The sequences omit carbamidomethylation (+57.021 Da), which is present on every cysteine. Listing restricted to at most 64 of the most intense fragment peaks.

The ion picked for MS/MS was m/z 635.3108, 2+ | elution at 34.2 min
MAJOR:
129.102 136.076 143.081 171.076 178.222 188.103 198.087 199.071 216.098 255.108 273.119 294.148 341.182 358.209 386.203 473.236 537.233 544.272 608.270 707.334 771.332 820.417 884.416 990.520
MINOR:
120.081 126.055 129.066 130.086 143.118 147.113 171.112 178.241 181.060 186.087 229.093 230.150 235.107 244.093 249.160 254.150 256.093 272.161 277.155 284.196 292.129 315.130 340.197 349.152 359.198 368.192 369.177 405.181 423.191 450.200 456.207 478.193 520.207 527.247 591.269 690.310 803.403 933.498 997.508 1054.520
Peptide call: NTGLIYANEM[Oxidation]K
Estimated probability: 0.70
Also possible: NTGIIYANEM[Oxidation]K (0.30)
Precursor neutral mass: 1268.607 Da
Annotated peaks (first sequence):
147.113 y1
294.148 y2
423.191 y3
537.233 y4
608.270 y5
771.332 y6
884.416 y7
997.508 y8
1054.520 y9
216.098 b2
273.119 b3
386.203 b4
129.102 y1-H2O
130.086 y1-NH3
230.150 y2-CH4SO
405.181 y3-H2O
473.236 y4-CH4SO
520.207 y4-NH3
544.272 y5-CH4SO
707.334 y6-CH4SO
820.417 y7-CH4SO
933.498 y8-CH4SO
990.520 y9-CH4SO
198.087 b2-H2O
199.071 b2-NH3
255.108 b3-H2O
256.093 b3-NH3
368.192 b4-H2O
369.177 b4-NH3
188.103 a2
358.209 a4
143.118 GL-CO internal
171.112 GL internal
186.087 AN internal
235.107 YA internal
244.093 NE internal
249.160 IY-CO internal
254.150 TGL-H2O internal
272.161 TGL internal
277.155 IY internal
284.196 GLI internal
315.130 ANE internal
349.152 YAN internal
478.193 YANE internal
136.076 immonium Y

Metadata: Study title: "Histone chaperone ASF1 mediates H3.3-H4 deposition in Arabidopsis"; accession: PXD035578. The analysed material came from Arabidopsis thaliana. Sample details: strain: Col-0; method: IP-MS, 140 min gradient, Orbitrap. The peptides come from proteins digested with trypsin. These are HCD spectra.